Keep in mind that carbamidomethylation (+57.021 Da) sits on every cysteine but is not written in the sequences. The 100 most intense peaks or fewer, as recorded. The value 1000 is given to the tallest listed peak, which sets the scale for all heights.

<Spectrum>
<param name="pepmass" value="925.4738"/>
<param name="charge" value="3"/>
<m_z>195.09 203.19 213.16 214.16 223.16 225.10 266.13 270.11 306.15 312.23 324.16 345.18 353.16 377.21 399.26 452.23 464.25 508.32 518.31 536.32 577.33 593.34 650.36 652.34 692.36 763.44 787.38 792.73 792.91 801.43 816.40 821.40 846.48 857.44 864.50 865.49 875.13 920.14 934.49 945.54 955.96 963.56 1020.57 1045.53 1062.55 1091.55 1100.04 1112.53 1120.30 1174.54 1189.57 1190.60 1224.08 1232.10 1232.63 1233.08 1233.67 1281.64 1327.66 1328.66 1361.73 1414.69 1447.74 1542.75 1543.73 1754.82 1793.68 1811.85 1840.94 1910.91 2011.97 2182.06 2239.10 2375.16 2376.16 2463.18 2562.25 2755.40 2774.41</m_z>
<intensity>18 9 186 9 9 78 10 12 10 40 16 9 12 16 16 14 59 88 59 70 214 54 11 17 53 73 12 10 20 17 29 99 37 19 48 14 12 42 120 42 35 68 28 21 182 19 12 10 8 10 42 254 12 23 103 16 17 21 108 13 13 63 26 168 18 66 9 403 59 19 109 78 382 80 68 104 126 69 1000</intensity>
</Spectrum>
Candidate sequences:
* LVVSHGGLTVGPDGASHQQIEDLSTTR (secure, 99%)
Modifications: none
Explained intensity: 87%
Backbone bonds with an ion: 21 of 26
Protein's organism: Nitrososphaera viennensis
Neutral mass: 2773.400 Da
Fragment assignments: 377.21 is y3, 464.25 is y4, 577.33 is y5, 692.36 is y6, 821.40 is y7, 934.49 is y8, 1062.55 is y9, 1190.60 is y10, 1327.66 is y11, 1414.69 is y12, 1542.75 is y14, 1754.82 is y16, 1811.85 is y17, 1910.91 is y18, 955.96 is y18 2+, 2011.97 is y19, 2182.06 is y21, 1091.55 is y21 2+, 2239.10 is y22, 2463.18 is y24, 1232.10 is y24 2+, 2562.25 is y25, 1281.64 is y25 2+, 213.16 is b2, 312.23 is b3, 399.26 is b4, 536.32 is b5, 593.34 is b6, 650.36 is b7, 763.44 is b8, 864.50 is b9, 963.56 is b10, 1020.57 is b11, 1447.74 is b16, 792.91 is b17 2+, 1840.94 is b19, 1045.53 is y9-NH3, 518.31 is b5-H2O, 846.48 is b9-H2O, 945.54 is b10-H2O, 508.32 is a5, 2774.41 is parent, 195.09 is int HG, 225.10 is int SH, 266.13 is int HQ, 270.11 is int GPD, 306.15 is int VSH-H2O, 324.16 is int VSH, 353.16 is int SHQ, 214.16 is b2 13C, 1328.66 is y11 13C

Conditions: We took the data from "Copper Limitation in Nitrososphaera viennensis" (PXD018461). Organism(s): Nitrososphaera viennensis EN76. Recorded for this sample: strain: EN76; material: cells; treatment: copper limitation (TETA chelator); time: 13 days; extract: TRIzol protein extract. The peptides result from digestion with trypsin. The data come from Q Exactive Plus. Peaks come from MaxQuant's processed lists, in which most multiply charged fragments are given as 1+.